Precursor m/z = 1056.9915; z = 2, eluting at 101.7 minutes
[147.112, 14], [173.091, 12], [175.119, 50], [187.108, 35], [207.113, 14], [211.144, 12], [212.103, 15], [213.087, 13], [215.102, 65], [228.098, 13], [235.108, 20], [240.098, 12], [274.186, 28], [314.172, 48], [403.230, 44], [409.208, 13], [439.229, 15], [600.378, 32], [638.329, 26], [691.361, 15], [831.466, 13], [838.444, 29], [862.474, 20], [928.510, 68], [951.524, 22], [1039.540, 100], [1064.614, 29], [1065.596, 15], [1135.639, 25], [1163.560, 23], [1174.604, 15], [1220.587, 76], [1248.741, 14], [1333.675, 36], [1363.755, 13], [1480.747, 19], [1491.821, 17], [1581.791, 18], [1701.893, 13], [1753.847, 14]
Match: [+57.0215]-STNGDTFLGGEDFDQALLR
Reliability: tentative, 50%
Observed mass: 2111.968 Da
Ions assigned: 175.119 y1 | 600.378 y5 | 862.474 y7 | 1163.560 y10 | 1220.587 y11 | 1333.675 y12 | 1480.747 y13 | 1581.791 y14 | 1753.847 y16 | 228.098 b2-H2O

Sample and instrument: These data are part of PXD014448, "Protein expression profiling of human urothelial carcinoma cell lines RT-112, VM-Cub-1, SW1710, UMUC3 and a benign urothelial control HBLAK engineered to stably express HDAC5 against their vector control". Sample from Homo sapiens. Enzyme used for proteolysis: trypsin. Fragment spectra were generated by HCD and measured on Q Exactive.